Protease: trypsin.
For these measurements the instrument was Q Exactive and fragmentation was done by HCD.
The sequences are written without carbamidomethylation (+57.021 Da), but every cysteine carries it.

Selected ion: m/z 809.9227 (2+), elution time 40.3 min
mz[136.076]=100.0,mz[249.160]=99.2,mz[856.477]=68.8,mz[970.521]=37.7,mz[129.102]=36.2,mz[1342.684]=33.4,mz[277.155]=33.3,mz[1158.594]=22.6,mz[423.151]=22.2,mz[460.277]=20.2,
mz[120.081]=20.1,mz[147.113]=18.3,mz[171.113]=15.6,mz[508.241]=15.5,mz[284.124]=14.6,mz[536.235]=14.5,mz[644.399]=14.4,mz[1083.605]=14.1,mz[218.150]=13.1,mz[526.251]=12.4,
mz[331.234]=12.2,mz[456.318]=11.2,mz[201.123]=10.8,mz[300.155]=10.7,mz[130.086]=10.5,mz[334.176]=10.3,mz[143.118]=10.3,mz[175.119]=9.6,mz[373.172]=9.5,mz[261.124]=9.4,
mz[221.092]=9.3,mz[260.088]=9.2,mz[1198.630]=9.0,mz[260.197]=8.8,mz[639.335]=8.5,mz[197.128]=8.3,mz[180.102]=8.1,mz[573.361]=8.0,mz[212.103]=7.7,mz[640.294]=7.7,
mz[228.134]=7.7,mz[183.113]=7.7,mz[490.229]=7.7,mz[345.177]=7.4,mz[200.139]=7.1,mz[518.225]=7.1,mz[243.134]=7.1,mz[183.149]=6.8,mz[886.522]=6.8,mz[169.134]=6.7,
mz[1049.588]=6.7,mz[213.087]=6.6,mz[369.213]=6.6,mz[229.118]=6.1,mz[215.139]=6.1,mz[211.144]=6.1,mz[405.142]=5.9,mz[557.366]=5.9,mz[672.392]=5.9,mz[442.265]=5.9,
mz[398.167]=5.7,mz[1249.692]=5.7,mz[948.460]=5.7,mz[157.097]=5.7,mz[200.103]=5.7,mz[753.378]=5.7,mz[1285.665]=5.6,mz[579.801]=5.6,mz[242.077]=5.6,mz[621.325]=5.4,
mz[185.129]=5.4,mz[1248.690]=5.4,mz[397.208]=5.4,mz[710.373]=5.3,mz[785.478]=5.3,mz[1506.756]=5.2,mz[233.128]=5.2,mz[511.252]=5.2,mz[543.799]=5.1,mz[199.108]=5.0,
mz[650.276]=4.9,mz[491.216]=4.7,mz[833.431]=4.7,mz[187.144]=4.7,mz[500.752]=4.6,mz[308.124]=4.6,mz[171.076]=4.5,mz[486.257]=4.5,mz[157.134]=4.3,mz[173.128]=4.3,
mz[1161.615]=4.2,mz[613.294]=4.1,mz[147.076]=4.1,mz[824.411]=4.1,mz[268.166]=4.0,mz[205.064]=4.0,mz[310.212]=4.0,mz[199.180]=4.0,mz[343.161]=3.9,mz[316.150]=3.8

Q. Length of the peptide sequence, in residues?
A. Peptide length = 15 residues.

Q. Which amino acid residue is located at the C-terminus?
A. Lysine, written K.

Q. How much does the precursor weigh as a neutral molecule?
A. Subtract 1.00728 from the m/z and multiply the result by 2: 1617.831 Da.

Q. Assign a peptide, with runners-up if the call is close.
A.
#1 IYGSDINPDAIELAK: 99%

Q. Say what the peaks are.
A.
147.113 y1
218.150 y2
331.234 y3
460.277 y4
573.361 y5
644.399 y6
856.477 y8
970.521 y9
1083.605 y10
1198.630 y11
1285.665 y12
1342.684 y13
753.378 y14²⁺
277.155 b2
334.176 b3
536.235 b5
129.102 y1-H2O
130.086 y1-NH3
200.139 y2-H2O
201.123 y2-NH3
442.265 y4-H2O
518.225 b5-H2O
249.160 a2
508.241 a5
157.134 int. AI-CO
185.129 int. AI
212.103 int. NP
213.087 int. PD
215.139 int. IE-CO
221.092 int. YG
228.134 int. IN
229.118 int. DI
242.077 int. GSD-H2O
243.134 int. IE
260.088 int. GSD
284.124 int. PDA
300.155 int. DAI
308.124 int. YGS
316.150 int. SDI
343.161 int. DIN
373.172 int. GSDI
397.208 int. PDAI
398.167 int. NPDA
423.151 int. YGSD
526.251 int. PDAIE
639.335 int. PDAIEL
136.076 immonium Y

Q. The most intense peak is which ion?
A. m/z 136.076, ion immonium Y, the immonium ion of tyrosine.